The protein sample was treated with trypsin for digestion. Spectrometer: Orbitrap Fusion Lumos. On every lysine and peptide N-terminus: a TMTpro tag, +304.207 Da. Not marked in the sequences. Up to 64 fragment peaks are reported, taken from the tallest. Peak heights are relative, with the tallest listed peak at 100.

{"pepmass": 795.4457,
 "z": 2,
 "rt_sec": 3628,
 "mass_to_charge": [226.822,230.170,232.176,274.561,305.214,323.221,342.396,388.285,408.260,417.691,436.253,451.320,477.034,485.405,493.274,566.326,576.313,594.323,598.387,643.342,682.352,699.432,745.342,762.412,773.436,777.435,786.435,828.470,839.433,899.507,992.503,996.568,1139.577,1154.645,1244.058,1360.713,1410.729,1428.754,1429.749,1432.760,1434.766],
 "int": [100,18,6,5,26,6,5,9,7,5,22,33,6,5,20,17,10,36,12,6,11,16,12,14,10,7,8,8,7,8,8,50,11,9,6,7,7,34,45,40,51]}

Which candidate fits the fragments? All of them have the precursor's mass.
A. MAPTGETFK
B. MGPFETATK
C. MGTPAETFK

Select C (MGTPAETFK). Looking at matched b and y ions, we get 9 for A, 5 for B and 13 for C.

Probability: 0.99
Ions assigned: intact tag 305.214, a1+ 408.260, b1+ 436.253, y1+ 451.320, b2+ 493.274, a3+ 566.326, b3-H2O+ 576.313, b3+ 594.323, y2+ 598.387, y3+ 699.432, b5+ 762.412, precursor-H2O++ 786.435, y4+ 828.470, y5+ 899.507, b7+ 992.503, y6+ 996.568, b8+ 1139.577, y8+ 1154.645